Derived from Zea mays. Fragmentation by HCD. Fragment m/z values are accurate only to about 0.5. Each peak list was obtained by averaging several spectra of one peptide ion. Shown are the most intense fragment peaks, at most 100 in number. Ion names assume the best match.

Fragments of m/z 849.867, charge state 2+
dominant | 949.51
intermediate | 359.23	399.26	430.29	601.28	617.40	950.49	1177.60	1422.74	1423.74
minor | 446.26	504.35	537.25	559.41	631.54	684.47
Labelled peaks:
y(3) 359.23
y(4) 430.29
y(5) 559.41
y(9) 949.51
y(11) 1177.60
y(14) 1422.74
b(5)-H2O 504.35
y(9)+i 950.49
y(14)+i 1423.74
Assignment: EM(+15.99)TGSDIFADGEAPSR
Conf.: 90%
Also possible: none
Modifications: oxidation on M2; Formula: C69H107N19O29S; Theoretical neutral mass: 1697.7203 Da; Order not shown by the fragments: E1-M2, T3-S5, D6-I7, F8-G11, P14-R16